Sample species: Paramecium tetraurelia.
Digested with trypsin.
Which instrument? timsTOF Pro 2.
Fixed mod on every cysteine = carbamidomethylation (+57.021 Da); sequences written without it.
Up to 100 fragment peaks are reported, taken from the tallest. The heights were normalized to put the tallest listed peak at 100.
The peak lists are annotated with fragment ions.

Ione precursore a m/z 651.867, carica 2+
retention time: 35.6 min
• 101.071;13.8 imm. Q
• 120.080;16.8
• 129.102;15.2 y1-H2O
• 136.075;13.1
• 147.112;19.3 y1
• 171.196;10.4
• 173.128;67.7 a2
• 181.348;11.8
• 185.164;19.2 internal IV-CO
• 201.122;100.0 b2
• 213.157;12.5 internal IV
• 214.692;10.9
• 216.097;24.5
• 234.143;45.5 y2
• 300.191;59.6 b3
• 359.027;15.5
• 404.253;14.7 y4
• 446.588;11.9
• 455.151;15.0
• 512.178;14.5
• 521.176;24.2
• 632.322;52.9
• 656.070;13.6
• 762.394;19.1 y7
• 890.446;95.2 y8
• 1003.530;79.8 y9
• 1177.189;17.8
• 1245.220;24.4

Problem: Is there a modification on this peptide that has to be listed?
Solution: No, nothing to report.

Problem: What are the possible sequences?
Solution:
1) SIVIQETQAVSK (99%)

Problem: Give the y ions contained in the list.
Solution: y1, y2, y4, y7, y8 and y9.

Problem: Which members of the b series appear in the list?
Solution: b2 and b3.